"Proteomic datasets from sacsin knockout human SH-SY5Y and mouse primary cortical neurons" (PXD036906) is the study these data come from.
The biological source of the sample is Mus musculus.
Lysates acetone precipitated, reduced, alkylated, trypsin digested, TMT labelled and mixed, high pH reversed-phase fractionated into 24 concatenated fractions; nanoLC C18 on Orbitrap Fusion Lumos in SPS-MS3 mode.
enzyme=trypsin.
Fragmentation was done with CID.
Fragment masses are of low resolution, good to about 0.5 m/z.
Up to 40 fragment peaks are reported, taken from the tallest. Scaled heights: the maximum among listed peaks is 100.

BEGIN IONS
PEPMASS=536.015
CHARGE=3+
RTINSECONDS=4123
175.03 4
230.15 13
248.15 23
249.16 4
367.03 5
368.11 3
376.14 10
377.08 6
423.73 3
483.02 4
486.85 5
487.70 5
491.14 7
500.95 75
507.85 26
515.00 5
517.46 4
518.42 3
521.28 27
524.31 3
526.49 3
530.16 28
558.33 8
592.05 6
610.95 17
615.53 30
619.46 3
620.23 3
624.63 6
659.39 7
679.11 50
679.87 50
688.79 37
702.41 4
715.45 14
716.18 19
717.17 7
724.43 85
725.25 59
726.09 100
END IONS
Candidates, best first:
1. (tmt)-FNTPALK(tmt)K(tmt) (0.90)
Modifications: a TMT 6/10/11-plex tag on the N-terminus, a TMT 6/10/11-plex tag on K7 and a TMT 6/10/11-plex tag on K8; Formula: C67[13C]12H131N14[15N]3O17; Explained intensity: 16%; Protein match: Tyrosine--tRNA ligase, cytoplasmic (Yars1, Q91WQ3); Position in protein: 328-335; Order not shown by the fragments: P4-A5, L6-K7
Ions assigned:
- 615.53: y7(2+)
- 530.16: parent-18(3+)
- 507.85: y5(2+)
- 715.45: y2-18
- 376.14: y1
- 558.33: y6(2+)
- 491.14: b2
- 423.73: y3(2+)